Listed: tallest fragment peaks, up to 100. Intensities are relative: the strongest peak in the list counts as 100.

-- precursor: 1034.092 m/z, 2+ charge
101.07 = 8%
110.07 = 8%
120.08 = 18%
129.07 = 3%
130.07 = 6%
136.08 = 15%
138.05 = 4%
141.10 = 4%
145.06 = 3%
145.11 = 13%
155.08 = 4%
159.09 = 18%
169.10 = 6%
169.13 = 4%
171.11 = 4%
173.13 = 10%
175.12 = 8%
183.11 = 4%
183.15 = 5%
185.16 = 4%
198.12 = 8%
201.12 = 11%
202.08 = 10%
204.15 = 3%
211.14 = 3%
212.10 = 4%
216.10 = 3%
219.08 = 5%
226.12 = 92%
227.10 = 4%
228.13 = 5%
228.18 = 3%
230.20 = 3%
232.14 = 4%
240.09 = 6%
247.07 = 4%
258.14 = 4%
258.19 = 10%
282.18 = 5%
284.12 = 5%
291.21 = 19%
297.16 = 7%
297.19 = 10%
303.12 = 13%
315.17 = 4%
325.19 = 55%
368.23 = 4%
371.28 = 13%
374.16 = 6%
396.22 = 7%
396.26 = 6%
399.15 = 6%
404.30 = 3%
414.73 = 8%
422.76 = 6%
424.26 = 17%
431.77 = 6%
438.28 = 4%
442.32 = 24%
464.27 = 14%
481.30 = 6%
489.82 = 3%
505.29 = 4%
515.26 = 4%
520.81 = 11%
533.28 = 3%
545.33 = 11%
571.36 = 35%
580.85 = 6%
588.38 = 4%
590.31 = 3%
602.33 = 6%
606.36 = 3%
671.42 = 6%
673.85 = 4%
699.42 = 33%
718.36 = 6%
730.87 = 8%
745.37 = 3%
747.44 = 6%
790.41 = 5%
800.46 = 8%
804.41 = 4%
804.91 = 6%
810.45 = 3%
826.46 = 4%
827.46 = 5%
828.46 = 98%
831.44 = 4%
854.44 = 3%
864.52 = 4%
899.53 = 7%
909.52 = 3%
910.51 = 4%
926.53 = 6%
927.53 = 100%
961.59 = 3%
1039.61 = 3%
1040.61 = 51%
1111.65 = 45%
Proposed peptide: (itraq4)-LLAEQEVLAPQVVLSLGGS
Confidence: firm, 99%
Backbone bonds with an ion: 9 of 18
Protein: Lysosomal alpha-mannosidase (Man2b1, O09159)
Species: Mus musculus
Measured neutral mass: 2066.169 Da
Residues whose order the peaks leave open: P10-S19
Fragment annotation: imm(Q) at 101.07 | y2-18 at 145.06 | tag ion at 145.11 | y3-18 at 202.08 | internal LGG at 228.13 | a1 at 230.20 | internal SLG at 258.14 | b1 at 258.19 | internal LAP at 282.18 | internal APQ at 297.16 | y4-18 at 315.17 | internal PQV at 325.19 | b2 at 371.28 | internal APQV at 396.22 | internal PQVV at 424.26 | b3 at 442.32 | b4 at 571.36 | a5 at 671.42 | b5 at 699.42 | a6 at 800.46 | b6-18 at 810.45 | b6 at 828.46 | a7 at 899.53 | b7-18 at 909.52 | b7 at 927.53 | b8 at 1040.61 | b9 at 1111.65

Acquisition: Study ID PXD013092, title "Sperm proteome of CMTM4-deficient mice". Organism of origin: Mus musculus. Sample conditions: material: sperm; itraq mix: Cmtm4 knockout and wild type. enzyme=trypsin. Recorded on Q Exactive.